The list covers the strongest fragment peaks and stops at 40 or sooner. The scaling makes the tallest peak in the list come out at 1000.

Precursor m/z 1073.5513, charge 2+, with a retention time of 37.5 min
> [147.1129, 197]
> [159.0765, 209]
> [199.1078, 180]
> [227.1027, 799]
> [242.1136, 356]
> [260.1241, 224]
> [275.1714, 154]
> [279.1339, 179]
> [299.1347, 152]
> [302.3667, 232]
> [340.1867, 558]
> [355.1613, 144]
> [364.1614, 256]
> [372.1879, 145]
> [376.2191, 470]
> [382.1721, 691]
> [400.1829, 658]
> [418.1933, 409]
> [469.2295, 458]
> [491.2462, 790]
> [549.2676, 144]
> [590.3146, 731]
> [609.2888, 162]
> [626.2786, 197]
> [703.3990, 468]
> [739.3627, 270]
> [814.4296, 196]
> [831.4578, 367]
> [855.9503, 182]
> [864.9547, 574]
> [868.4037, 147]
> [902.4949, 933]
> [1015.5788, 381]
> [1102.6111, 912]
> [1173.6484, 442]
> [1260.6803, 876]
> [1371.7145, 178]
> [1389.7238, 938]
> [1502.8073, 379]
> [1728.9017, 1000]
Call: ASTGTPEIESASLAQIVDTQK - 0.99
Modifications: none | Calculated monoisotopic mass: 2145.0801 Da | Backbone bonds with an ion: 17 of 20 | Neutral mass: 2145.088 Da | Residues whose order the peaks leave open: A1-S2, G4-T5, P6-E7
Peak identities:
y1: 147.1129
y2: 275.1714
y3: 376.2191
y4: 491.2462
y5: 590.3146
y6: 703.3990
y7: 831.4578
y8: 902.4949
y9: 1015.5788
y10: 1102.6111
y11: 1173.6484
y12: 1260.6803
y13: 1389.7238
y14: 1502.8073
y16: 1728.9017
y16++: 864.9547
b2: 159.0765
b3: 260.1241
b5: 418.1933
y7-NH3: 814.4296
y13-H2O: 1371.7145
y16-H2O++: 855.9503
b3-H2O: 242.1136
b4-H2O: 299.1347
b5-H2O: 400.1829
b7-H2O: 626.2786
b8-H2O: 739.3627
b9-H2O: 868.4037
internal TP: 199.1078
internal PE: 227.1027
internal PEI: 340.1867
internal PEIE: 469.2295

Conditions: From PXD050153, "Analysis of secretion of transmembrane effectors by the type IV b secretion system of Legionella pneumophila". The sample is from Legionella pneumophila. The proteins underwent trypsin digestion. MS instrument: Q Exactive | fragmentation: HCD.